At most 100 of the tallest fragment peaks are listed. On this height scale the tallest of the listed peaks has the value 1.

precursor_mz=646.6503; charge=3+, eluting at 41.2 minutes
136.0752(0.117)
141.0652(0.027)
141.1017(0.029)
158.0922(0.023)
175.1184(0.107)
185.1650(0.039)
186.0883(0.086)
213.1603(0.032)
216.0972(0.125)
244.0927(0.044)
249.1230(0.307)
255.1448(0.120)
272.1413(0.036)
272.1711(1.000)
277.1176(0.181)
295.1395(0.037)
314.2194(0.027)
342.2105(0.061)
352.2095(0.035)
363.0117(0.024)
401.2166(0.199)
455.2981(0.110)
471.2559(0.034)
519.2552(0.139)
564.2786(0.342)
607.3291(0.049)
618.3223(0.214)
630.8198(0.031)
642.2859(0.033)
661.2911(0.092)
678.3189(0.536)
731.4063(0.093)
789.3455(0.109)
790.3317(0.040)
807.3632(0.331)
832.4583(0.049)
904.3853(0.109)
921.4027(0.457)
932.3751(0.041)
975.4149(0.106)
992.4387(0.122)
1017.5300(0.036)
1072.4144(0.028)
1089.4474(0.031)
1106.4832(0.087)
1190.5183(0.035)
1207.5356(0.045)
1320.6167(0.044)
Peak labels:
y1 +R: 175.1184
y2 +P: 272.1711
y3 +E: 401.2166
y4 +Y: 564.2786
y5 +N: 678.3189
y6 +E: 807.3632
y7 +N: 921.4027
y8 +A: 992.4387
y9 +N: 1106.4832
y10 +T: 1207.5356
y11 +I: 1320.6167
b2 +FE: 277.1176
b3 +K(+114.04): 519.2552
b4 +V: 618.3223
b5 +I: 731.4063
b6 +T: 832.4583
b8 +NA: 1017.5300
y1-NH3: 158.0922
y2-NH3: 255.1448
y5-NH3: 661.2911
y6-H2O: 789.3455
y6-NH3: 790.3317
y7-NH3: 904.3853
y8-NH3: 975.4149
y9-NH3: 1089.4474
a2: 249.1230
internal VI-CO: 185.1650
internal NA: 186.0883
internal VI: 213.1603
internal TN: 216.0972
internal NE: 244.0927
internal K(+114.04)V-CO: 314.2194
internal K(+114.04)V: 342.2105
internal K(+114.04)VI: 455.2981
internal EK(+114.04)V: 471.2559
imm(Y): 136.0752
Assignment: FEK(+114.04)VITNANENYEPR
Probability: 99%
Modified residues: a diglycine remnant of ubiquitin on K3 | Theoretical neutral mass: 1936.9279 Da | Cleavages seen: 13 of 14 | Observed mass: 1936.929 Da | Residues whose order the peaks leave open: F1-E2

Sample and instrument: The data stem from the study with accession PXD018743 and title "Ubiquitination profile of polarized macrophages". Species sampled: Mus musculus. Sample details: material: macrophages; treatment: lipopolysaccharide; extract: K-ε-GG ubiquitin remnant peptide enrichment. Proteins were subjected to digestion with trypsin. How were the spectra acquired? On Q Exactive, using HCD.